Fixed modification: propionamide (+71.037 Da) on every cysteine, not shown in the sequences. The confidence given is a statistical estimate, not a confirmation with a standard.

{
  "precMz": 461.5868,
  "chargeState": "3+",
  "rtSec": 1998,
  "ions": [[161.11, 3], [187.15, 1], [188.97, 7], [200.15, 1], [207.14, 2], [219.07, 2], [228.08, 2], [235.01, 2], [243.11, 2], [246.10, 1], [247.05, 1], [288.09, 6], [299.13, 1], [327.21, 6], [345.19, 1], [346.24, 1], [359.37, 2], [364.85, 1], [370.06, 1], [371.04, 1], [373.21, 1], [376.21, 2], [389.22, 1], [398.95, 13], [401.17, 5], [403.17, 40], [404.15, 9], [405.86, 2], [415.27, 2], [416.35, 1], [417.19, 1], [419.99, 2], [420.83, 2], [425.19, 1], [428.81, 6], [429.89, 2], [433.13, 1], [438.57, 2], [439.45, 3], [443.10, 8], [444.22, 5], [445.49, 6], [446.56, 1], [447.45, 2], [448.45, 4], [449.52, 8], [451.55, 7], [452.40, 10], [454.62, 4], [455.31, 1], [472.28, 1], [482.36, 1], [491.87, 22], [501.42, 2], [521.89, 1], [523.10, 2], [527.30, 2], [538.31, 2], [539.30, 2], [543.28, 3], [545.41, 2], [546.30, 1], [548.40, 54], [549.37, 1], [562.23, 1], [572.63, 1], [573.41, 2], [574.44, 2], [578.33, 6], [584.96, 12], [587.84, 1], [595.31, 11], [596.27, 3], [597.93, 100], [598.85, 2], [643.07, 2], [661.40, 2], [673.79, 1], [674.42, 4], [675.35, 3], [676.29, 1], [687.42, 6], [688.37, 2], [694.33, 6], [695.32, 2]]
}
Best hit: GMVLAATGSITPHK
Assignment confidence: 0.99
Modifications: none; Theoretical neutral mass: 1381.7388 Da; Error: -0.1 ppm; Share of listed intensity explained: 50%; Bonds covered: 5 of 13; Measured neutral mass: 1381.739 Da; Residues whose order the peaks leave open: G1-M2, T7-S9, I10-K14
Explained peaks: 597.93 (y12 2+), 548.40 (y11 2+), 491.87 (y10 2+), 398.95 (y12 3+), 595.31 (y5), 188.97 (b2), 578.33 (y5-NH3), 288.09 (b3), 401.17 (b4), 543.28 (b6), 161.11 (a2), 596.27 (y5 iso1), 420.83 (y8 2+)

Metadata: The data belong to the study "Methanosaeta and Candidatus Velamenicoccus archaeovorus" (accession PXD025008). Peptides were generated by digestion with trypsin. Spectra were recorded on LTQ Orbitrap Velos using CID fragmentation. Low-resolution MS/MS; allow 0.5 m/z on fragment masses.